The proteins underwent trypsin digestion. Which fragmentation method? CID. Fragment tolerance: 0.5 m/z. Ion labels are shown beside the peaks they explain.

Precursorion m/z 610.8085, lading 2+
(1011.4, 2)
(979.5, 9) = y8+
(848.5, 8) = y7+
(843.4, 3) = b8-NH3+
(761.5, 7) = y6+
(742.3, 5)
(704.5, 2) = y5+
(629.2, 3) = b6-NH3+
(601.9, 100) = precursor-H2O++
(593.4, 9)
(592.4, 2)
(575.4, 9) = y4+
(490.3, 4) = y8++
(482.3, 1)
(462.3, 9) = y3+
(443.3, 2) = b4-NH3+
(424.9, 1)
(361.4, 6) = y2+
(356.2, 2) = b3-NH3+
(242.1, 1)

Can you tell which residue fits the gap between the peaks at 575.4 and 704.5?
Gap 129.1: glutamate (E), residue mass 129.0.

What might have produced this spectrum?
QIMSGELTWR (near certain, 99%)

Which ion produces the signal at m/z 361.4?
The ion at m/z 361.4 is y2+, corresponding to the last 2 residues (WR), charge 1+.

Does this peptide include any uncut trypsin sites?
No site was missed.

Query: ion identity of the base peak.
m/z: 601.9 | Ion: precursor-H2O++ | Description: the whole peptide after loss of water

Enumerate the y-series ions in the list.
y2, y3, y4, y5, y6, y7 and y8.